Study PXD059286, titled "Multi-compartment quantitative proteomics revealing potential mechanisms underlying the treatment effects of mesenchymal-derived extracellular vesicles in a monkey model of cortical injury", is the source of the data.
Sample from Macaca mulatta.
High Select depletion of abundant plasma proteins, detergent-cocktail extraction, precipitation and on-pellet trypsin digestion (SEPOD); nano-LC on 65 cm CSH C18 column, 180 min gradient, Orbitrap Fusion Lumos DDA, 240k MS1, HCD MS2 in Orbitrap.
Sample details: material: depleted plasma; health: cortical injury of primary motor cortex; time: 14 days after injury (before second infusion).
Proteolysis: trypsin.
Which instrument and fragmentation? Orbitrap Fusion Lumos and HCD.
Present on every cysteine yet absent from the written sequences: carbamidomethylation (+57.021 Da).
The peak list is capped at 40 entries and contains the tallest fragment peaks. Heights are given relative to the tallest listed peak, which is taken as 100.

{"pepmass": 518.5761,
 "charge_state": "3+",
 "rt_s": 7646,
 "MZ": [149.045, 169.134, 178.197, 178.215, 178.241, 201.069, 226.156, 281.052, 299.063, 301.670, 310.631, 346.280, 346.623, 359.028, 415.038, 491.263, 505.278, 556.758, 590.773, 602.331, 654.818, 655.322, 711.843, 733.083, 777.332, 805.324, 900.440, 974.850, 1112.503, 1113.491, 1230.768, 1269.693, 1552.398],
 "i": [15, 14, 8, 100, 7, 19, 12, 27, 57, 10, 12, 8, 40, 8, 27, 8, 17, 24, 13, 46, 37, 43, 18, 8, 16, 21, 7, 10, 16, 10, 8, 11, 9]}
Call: MNPVPDLFPPNFK with a calcium ion in place of two protons (+37.947 Da); the site is not settled 0.90
Explained peaks: y4 505.278, y5 602.331, y5++ 301.670, y9 1112.503, y9++ 556.758, y11++ 654.818, y12++ 711.843, b7 805.324, a7 777.332, y11++ isotope 655.322